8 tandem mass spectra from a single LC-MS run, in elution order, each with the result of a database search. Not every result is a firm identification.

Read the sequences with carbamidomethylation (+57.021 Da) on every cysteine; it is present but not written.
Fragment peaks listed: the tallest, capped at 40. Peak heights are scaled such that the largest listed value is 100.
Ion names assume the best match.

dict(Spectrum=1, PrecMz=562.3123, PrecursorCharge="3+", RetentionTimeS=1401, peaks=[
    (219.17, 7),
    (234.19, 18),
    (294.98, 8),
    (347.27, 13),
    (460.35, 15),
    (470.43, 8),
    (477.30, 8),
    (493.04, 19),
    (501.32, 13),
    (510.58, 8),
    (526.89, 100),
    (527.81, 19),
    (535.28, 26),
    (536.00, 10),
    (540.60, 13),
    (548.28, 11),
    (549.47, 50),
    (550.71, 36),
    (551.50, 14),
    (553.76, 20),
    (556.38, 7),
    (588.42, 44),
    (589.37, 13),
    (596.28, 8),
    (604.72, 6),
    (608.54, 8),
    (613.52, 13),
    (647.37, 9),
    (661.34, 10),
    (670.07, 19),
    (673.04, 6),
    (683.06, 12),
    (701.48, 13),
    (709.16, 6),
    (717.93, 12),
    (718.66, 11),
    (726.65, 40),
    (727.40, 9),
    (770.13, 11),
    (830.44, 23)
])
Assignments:
  234.19 y2 +SK
  347.27 y3 +I
  460.35 y4 +I
  588.42 y5 +Q
  294.98 y5++
  701.48 y6 +I
  608.54 y12++
  673.04 y13++ +E
  470.43 b4
  493.04 b10++
  549.47 b11++ +I
  613.52 b12++ +Q
  670.07 b13++ +I
  726.65 b14++ +I
  661.34 b13-NH3++ or b13-H2O++
  770.13 b15++ or y15-H2O++
  589.37 y5 isotope
Interpretation: KVLENN[Deamidated]GGGNIQIISK (70%) / KVLEN[Deamidated]NGGGNIQIISK (15%) / KVLENNGGGN[Deamidated]IQIISK (10%)
Same sequence; the site is what is uncertain.

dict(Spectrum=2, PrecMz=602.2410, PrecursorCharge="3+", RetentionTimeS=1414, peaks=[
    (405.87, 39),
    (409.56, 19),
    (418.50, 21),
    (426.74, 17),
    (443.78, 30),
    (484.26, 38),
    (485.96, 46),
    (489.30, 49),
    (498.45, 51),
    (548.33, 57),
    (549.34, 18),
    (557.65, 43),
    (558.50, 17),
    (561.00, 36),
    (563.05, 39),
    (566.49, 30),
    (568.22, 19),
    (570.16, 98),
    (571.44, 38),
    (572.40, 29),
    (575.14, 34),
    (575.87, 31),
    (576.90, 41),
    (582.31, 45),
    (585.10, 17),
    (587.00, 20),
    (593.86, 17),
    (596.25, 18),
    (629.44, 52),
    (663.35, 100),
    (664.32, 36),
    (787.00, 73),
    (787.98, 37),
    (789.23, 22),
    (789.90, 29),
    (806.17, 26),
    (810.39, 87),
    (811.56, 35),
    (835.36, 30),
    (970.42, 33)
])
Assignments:
  548.33 y6
  663.35 y7 +N[Deamidated]
  810.39 y8 +F
  405.87 y8++
  970.42 y9 +C
  485.96 y9++
  787.00 y14++
  587.00 b5
  835.36 b7 +TF
  418.50 b7++
  498.45 b8++ +C
  629.44 b10++ +FN[Deamidated]
  596.25 parent-H2O+++
  549.34 y6 isotope
  664.32 y7 isotope
  811.56 y8 isotope
Interpretation: TMGHCTFCFN[Deamidated]GGDTAK (90%)

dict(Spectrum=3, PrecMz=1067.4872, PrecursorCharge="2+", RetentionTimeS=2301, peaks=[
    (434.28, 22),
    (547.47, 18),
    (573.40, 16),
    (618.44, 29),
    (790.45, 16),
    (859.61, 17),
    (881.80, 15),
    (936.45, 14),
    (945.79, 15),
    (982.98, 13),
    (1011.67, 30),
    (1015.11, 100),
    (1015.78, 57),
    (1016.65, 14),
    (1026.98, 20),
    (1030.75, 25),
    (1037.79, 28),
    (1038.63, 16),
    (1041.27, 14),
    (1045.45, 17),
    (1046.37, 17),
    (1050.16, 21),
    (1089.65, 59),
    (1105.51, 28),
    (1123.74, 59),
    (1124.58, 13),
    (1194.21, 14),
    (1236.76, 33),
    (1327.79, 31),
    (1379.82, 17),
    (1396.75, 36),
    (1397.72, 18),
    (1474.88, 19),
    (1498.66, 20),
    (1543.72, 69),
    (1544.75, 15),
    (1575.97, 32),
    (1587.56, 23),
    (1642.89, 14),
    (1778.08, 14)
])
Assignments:
  434.28 y4
  547.47 y5 +L
  618.44 y6 +A
  859.61 y8 +QI
  1089.65 y10 +N[Deamidated]D
  1236.76 y11 +F
  1396.75 y12 +C
  1543.72 y13 +F
  1642.89 y14 +V
  1045.45 b8
  573.40 b5-H2O
  1498.66 b12-H2O
  1397.72 y12 isotope
  1544.75 y13 isotope
Interpretation: EFTNVFCFN[Deamidated]DQIALGAMR (90%)

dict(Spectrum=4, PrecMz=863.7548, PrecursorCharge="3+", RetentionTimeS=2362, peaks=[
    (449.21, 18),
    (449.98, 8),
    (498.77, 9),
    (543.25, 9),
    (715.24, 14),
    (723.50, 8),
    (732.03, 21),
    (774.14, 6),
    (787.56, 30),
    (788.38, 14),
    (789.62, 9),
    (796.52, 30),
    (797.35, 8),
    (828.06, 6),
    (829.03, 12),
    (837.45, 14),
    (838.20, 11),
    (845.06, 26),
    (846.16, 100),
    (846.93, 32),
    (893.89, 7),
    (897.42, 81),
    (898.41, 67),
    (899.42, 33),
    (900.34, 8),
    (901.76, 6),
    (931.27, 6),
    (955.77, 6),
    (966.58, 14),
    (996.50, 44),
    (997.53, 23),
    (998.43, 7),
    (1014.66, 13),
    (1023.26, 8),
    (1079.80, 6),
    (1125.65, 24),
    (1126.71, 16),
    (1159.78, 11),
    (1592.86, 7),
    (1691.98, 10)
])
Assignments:
  897.42 y7
  449.21 y7++
  996.50 y8 +V
  498.77 y8++
  732.03 y12++
  845.06 y14++ +LL
  901.76 y15++ +I
  1023.26 y18++ +GDA
  1079.80 y19++ +I
  543.25 b5
  715.24 b7 +GD
  1125.65 b11
  796.52 b15++
  846.16 b16++ +V
  787.56 b15-H2O++
  997.53 y8 isotope
  1126.71 b11 isotope
Interpretation: GEDQIGDAILLSDTYVPVEDFYK selected as M+2 (90%)

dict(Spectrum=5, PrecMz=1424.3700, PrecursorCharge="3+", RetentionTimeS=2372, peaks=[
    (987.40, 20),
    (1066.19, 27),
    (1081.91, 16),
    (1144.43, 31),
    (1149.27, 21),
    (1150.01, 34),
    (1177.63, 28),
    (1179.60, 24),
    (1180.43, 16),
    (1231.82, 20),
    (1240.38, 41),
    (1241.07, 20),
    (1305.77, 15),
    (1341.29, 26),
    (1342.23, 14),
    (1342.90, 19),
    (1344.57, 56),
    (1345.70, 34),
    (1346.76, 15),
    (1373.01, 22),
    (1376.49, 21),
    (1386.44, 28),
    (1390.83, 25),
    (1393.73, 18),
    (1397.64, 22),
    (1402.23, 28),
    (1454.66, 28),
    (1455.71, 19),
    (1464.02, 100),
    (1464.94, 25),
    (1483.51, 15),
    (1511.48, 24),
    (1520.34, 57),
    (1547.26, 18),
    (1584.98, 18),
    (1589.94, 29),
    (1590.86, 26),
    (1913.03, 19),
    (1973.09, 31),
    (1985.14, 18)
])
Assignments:
  1177.63 y10
  1305.77 y11 +Q
  1589.94 y14 +GNL
  1066.19 y19++
  1144.43 y21++ +GV
  1179.60 y22++ +A
  1464.02 y27++
  1520.34 y28++ +L
  1584.98 y29++ +E
  1231.82 b11
  1344.57 b12 +L
  1913.03 b17
  1341.29 b25++
  1483.51 b28++ +GNL
  1547.26 b29++ +Q
  1511.48 y28-H2O++
  1345.70 b12 isotope
  1590.86 y14 isotope
Interpretation: IPYGNTELTLELPDEQVAGVLNSNIGNLQSDQTEDDIVR selected as M+1 (60%)

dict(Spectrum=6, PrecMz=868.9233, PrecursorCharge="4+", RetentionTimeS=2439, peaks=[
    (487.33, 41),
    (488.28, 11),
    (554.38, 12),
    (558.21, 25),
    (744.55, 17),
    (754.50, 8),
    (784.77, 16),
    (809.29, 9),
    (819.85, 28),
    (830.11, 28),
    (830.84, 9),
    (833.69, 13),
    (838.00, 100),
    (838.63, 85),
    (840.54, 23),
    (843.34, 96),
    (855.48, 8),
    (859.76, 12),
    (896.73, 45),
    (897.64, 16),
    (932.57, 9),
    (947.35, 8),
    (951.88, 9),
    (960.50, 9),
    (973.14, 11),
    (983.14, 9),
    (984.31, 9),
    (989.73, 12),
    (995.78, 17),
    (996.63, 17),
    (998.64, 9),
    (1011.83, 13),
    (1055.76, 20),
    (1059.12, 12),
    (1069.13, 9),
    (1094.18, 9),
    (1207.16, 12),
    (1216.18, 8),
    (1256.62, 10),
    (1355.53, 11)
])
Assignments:
  487.33 y4
  558.21 y5 +A
  744.55 y6 +W
  960.50 y8 +SE
  754.50 y13++
  840.54 y15++ +AT
  947.35 y17++ +N[Deamidated]V
  554.38 b5
  809.29 b8 +PGT
  896.73 b17++
  932.57 b18++ +A
  983.14 b19++ +T
  1207.16 b23++
  1256.62 b24++ +V
  855.48 y7-H2O
  838.63 b16-H2O++
  1055.76 b20-H2O++
  488.28 y4 isotope
Interpretation: FATAYPGTPSTEILEN[Deamidated]VATYDGIVSEWAPNEK selected as M+1 (45%) / FATAYPGTPSTEILENVATYDGIVSEWAPNEK selected as M+2 (45%)
Deamidation and a 13C precursor both add about 1 Da.

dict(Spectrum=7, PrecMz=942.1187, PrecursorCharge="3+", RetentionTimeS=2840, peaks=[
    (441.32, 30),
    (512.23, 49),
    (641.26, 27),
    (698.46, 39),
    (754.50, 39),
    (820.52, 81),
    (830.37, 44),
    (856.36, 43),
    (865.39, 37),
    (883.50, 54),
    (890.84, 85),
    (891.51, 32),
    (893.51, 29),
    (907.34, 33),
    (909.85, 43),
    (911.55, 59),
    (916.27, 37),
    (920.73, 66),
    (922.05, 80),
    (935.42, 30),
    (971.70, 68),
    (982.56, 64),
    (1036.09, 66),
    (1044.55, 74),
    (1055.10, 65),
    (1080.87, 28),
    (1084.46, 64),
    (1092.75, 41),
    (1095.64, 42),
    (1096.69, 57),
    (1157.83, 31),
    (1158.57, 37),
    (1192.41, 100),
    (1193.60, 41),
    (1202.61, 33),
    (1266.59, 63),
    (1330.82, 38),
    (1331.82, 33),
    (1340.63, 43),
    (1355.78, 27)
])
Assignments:
  441.32 y3 +FFK
  512.23 y4 +A
  641.26 y5 +E
  754.50 y6 +L
  883.50 y7 +E
  982.56 y8 +V
  1095.64 y9 +I
  890.84 y16++
  1055.10 y19++ +QAE
  1044.55 b10
  865.39 b17++
  922.05 b18++ +I
  971.70 b19++ +V
  1036.09 b20++ +E
  1092.75 b21++ +L
  1192.41 b23++ +EA
  856.36 b17-H2O++
  1330.82 b25-H2O++
Interpretation: N[Deamidated]GETITVQAEGPDEDTAIVELEAFFK (90%)

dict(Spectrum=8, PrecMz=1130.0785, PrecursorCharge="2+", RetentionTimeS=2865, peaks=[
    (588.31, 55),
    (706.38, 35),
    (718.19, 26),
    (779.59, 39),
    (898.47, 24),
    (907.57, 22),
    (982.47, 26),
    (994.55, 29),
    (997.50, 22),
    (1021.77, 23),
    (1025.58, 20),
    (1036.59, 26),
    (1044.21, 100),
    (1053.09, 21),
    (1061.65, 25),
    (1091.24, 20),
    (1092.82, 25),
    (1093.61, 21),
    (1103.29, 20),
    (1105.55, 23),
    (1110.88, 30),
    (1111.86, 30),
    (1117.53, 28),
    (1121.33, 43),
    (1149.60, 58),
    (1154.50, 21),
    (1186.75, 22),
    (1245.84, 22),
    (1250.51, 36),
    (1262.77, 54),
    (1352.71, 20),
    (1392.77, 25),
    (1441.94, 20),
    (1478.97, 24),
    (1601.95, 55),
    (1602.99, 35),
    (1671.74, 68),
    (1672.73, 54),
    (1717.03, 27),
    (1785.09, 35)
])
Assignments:
  779.59 y7
  907.57 y8 +Q
  1036.59 y9 +E
  1149.60 y10 +I
  1262.77 y11 +I
  1601.95 y14 +PLE
  1717.03 y15 +D
  997.50 b10
  1110.88 b11 +I
  1352.71 b13 +IE
  1245.84 y11-NH3
  1092.82 b11-H2O
  1121.33 parent-H2O++
  1602.99 y14 isotope
Interpretation: SLGN[Deamidated]GIDPLEIIEQFSADALR (80%)

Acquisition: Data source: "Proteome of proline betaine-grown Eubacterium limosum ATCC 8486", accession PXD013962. The sample was taken from Eubacterium limosum. Anaerobic cultures harvested at OD600 0.45; cryogrinding, RIPA and urea/thiourea lysis, TCA precipitation, trypsin digestion; 2D LC (high-pH C18, 8 fractions, then low-pH C18) on Orbitrap Fusion with CID/ETD ion-trap MS2. Recorded for this sample: strain: ATCC 8486; material: cells; medium: defined medium with 50 mM proline betaine; treatment: growth substrate proline betaine. Digested with trypsin. The mass spectrometer was Orbitrap Fusion. Fragments were measured at unit resolution, so match them within 0.5 m/z.